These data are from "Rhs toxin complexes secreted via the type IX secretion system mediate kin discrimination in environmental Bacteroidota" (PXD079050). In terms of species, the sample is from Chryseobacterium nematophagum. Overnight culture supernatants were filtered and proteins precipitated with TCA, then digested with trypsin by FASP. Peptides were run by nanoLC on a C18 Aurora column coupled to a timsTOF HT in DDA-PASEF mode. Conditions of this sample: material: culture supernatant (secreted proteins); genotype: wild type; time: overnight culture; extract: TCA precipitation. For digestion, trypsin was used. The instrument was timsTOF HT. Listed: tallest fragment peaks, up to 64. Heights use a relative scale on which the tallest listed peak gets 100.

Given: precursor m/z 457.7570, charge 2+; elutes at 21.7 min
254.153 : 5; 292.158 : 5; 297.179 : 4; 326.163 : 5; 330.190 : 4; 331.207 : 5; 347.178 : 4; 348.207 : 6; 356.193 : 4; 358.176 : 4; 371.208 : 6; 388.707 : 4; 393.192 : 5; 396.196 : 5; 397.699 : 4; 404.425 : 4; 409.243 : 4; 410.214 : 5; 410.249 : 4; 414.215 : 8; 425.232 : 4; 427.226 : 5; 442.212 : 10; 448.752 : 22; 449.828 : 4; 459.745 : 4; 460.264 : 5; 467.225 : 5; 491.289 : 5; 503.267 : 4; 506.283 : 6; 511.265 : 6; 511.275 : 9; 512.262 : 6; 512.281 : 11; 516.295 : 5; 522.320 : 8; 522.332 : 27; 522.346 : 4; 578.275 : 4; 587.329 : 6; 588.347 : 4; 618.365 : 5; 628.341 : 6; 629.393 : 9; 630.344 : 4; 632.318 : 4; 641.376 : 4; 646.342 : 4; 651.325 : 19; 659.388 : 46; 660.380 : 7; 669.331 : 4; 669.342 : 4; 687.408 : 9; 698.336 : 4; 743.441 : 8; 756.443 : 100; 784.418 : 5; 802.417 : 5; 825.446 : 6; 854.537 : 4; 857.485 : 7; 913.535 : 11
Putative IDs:
#1 GTPHLYVK [99%]
Error: -3.0 ppm
Identified fragments: {"756.443": "y6", "659.388": "y5", "522.332": "y4", "448.752": "p-H2O^2+", "651.325": "b6-H2O", "414.215": "int. HLY", "857.485": "y7", "511.265": "int. PHLY", "326.163": "b6-H2O^2+", "393.192": "b4", "409.243": "y3", "669.331": "b6"}